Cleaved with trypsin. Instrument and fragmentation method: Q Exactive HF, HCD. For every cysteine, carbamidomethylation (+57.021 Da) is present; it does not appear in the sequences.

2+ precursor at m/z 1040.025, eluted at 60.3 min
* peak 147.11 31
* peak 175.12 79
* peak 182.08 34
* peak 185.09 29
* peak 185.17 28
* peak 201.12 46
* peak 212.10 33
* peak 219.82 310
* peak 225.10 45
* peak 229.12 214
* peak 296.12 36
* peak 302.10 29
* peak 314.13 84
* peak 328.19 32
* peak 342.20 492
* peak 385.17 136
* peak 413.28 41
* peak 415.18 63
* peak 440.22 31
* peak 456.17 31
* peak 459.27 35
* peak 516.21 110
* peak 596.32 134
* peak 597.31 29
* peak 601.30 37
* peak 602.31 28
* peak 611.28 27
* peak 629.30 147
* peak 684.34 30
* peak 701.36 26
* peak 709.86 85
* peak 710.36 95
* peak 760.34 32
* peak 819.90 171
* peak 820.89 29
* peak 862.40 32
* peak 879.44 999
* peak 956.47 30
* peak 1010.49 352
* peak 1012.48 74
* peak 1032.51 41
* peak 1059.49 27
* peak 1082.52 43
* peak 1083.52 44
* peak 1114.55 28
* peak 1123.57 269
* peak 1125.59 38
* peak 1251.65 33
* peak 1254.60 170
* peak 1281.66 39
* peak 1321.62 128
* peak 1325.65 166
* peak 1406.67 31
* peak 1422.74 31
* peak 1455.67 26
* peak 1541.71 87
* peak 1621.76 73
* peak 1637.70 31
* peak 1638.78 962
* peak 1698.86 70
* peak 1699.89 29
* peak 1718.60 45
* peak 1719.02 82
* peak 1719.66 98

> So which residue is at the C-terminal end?
Arginine (R).

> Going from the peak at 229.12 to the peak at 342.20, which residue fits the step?
The spacing comes out at 113.08. That corresponds to leucine or isoleucine (L/I), residue mass 113.08.

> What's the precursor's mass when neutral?
Take the m/z, subtract 1.00728, multiply what remains by 2, and you get 2078.035 Da.

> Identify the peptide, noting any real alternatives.
* IDIVPSEAMLMPGEHGQVR: 99%

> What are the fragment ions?
- 175.12: y1
- 459.27: y4
- 596.32: y5
- 879.44: y8
- 1010.49: y9
- 1123.57: y10
- 1254.60: y11
- 1325.65: y12
- 1541.71: y14
- 1638.78: y15
- 819.90: y15^2+
- 229.12: b2
- 342.20: b3
- 956.47: b9
- 1621.76: y15-NH3
- 201.12: a2
- 185.09: PS internal
- 296.12: PSE-H2O internal
- 314.13: PSE internal
- 328.19: DIV internal
- 385.17: PSEA internal
- 516.21: PSEAM internal
- 629.30: PSEAML internal

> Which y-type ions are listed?
y1, y4, y5, y8, y9, y10, y11, y12, y14 and y15.

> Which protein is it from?
Elongation factor Tu, mitochondrial (mEFTu2, Q7K3V6), residues 388 to 406.

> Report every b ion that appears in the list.
b2, b3 and b9.